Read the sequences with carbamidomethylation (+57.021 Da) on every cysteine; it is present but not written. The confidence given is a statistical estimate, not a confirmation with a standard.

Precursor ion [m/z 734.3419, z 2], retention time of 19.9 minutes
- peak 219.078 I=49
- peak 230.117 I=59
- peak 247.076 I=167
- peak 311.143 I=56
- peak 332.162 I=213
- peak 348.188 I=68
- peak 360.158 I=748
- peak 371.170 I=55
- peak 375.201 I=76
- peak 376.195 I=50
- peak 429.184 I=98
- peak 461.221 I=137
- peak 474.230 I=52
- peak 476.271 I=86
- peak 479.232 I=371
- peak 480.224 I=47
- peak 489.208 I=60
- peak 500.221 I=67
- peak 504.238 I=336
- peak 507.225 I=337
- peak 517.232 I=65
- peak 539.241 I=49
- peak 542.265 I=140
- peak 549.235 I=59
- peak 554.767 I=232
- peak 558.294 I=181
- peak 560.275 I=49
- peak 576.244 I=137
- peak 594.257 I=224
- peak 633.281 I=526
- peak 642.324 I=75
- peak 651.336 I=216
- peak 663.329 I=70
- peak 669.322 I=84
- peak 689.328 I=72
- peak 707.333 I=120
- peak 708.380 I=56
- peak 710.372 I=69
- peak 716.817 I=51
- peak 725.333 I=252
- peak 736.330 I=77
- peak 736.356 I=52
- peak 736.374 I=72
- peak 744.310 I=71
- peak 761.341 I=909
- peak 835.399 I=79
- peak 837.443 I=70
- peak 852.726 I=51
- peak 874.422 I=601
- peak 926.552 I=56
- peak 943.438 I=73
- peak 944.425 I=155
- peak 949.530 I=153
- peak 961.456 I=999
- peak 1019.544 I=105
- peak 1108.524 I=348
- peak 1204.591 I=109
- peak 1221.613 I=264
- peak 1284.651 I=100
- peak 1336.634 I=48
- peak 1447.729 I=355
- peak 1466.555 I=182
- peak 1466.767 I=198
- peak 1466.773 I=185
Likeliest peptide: MDLFSLQEEEAR - confident, 99%
Explained intensity: 68%; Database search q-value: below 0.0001; Organism: Akkermansia muciniphila
Ion assignments:
961.456 y8+
761.341 y6+
360.158 b3+
874.422 y7+
633.281 y5+
479.232 a4+
1108.524 y9+
507.225 b4+
504.238 y4+
1221.613 y10+
725.333 prec-H2O++
554.767 y9++
594.257 b5+
332.162 a3+
247.076 b2+
944.425 y8-NH3+
576.244 b5-H2O+
707.333 b6+
1204.591 y10-NH3+
835.399 b7+
375.201 y3+
943.438 y8-H2O+
689.328 b6-H2O+
744.310 y6-NH3+
489.208 b4-H2O+
219.078 a2+
1336.634 y11+

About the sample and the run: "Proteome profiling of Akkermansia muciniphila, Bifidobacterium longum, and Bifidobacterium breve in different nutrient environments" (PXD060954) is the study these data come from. Source organism: Akkermansia muciniphila ATCC BAA-835. The sample: strain: ATCC BAA-835; treatment: monoculture; medium: BHI base medium; material: cell pellet; time: 24 h. Proteolysis was carried out with trypsin. Instrument | timsTOF Pro.